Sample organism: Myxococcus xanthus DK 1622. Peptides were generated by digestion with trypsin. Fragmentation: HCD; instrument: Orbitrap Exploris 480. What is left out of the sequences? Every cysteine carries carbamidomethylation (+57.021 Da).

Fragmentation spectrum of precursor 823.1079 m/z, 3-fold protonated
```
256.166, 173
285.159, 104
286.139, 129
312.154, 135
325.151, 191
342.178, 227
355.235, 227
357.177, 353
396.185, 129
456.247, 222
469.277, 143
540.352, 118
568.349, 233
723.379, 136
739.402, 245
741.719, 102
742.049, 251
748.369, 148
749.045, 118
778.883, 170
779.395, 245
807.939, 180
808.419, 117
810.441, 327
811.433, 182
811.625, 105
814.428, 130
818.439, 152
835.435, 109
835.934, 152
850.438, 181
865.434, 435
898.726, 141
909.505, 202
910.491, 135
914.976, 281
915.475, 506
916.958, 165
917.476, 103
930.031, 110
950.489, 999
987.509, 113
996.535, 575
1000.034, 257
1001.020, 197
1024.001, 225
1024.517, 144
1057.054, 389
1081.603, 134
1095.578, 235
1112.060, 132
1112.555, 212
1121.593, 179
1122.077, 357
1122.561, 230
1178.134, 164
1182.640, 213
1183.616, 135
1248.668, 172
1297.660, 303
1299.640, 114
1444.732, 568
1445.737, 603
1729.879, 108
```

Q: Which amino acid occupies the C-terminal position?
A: Lysine, i.e. K.

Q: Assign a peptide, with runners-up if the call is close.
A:
1. LLQNVAVDAVFDSVSVATTFKDK, 99%

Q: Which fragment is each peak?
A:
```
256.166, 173 [?]
285.159, 104 [NVA internal]
286.139, 129 [AVD internal]
312.154, 135 [?]
325.151, 191 [?]
342.178, 227 [QNV internal]
355.235, 227 [b3+]
357.177, 353 [AVDA internal]
396.185, 129 [?]
456.247, 222 [?]
469.277, 143 [b4+]
540.352, 118 [a5+]
568.349, 233 [b5+]
723.379, 136 [?]
739.402, 245 [y6+]
741.719, 102 [?]
742.049, 251 [?]
748.369, 148 [?]
749.045, 118 [?]
778.883, 170 [?]
779.395, 245 [?]
807.939, 180 [?]
808.419, 117 [?]
810.441, 327 [y7+]
811.433, 182 [?]
811.625, 105 [?]
814.428, 130 [?]
818.439, 152 [?]
835.435, 109 [?]
835.934, 152 [?]
850.438, 181 [?]
865.434, 435 [y16++]
898.726, 141 [?]
909.505, 202 [y8+]
910.491, 135 [?]
914.976, 281 [y17++]
915.475, 506 [y17++ iso1]
916.958, 165 [?]
917.476, 103 [?]
930.031, 110 [?]
950.489, 999 [y18++]
987.509, 113 [?]
996.535, 575 [y9+]
1000.034, 257 [y19++]
1001.020, 197 [?]
1024.001, 225 [?]
1024.517, 144 [?]
1057.054, 389 [y20++]
1081.603, 134 [?]
1095.578, 235 [?]
1112.060, 132 [y21-H2O++]
1112.555, 212 [y21-NH3++]
1121.593, 179 [?]
1122.077, 357 [?]
1122.561, 230 [?]
1178.134, 164 [?]
1182.640, 213 [y11+]
1183.616, 135 [?]
1248.668, 172 [?]
1297.660, 303 [y12+]
1299.640, 114 [?]
1444.732, 568 [y13+]
1445.737, 603 [y13+ iso1]
1729.879, 108 [y16+]
```

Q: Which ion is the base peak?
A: m/z 950.489, ion y18++, the last 18 residues (AVDAVFDSVSVATTFKDK), charge 2+.

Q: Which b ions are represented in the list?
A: b3, b4 and b5.

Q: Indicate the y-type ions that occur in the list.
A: y6, y7, y8, y9, y11, y12, y13, y16, y17, y18, y19 and y20.